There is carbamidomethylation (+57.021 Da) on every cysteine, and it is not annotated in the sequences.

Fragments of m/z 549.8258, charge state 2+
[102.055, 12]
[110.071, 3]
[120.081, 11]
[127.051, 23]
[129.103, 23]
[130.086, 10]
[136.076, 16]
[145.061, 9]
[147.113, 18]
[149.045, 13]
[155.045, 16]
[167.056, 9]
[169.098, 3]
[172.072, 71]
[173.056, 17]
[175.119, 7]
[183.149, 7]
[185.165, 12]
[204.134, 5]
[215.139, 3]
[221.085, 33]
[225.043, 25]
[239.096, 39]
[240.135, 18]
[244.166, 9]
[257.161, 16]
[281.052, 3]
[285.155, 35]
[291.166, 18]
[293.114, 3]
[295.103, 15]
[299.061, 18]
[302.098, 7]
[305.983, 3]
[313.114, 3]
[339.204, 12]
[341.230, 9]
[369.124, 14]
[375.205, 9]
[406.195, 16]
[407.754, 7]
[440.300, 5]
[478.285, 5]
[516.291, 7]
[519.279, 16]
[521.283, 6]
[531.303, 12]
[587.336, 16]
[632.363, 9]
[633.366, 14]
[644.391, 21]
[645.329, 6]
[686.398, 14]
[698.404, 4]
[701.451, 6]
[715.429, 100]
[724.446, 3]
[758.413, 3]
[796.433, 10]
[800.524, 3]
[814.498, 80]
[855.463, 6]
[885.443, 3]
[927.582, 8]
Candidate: GNIVAIRPMK
ID confidence: secure, 99%
PTMs: none
Chemical formula: C48H87N15O12S
Theoretical neutral mass: 1097.6379 Da
Precursor error: -0.8 ppm
Cleavages seen: 7 of 9
Protein: Cell shape-determining protein MreB (mreB2, Q18B05)
Species: Clostridioides difficile
Observed mass: 1097.637 Da
Specificity: one end was not made by the enzyme
Annotation: y1 at 147.113 | y3 at 375.205 | y4 at 531.303 | y5 at 644.391 | y6 at 715.429 | y7 at 814.498 | y7^2+ at 407.754 | y8 at 927.582 | b2 at 172.072 | b3 at 285.155 | b7 at 724.446 | y1-18 at 129.103 | y1-17 at 130.086 | y6-17 at 698.404 | b2-17 at 155.045 | a3 at 257.161 | internal-AIR at 341.230 | internal-VAIR at 440.300

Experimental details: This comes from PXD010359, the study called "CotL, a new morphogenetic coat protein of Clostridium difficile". The sample originates from Clostridioides difficile 630. Experimental condition: strain: 630; material: spores; extract: total spore proteins, urea 8 M. Proteins were proteolysed with trypsin. Spectra from Q Exactive HF, fragmentation method HCD.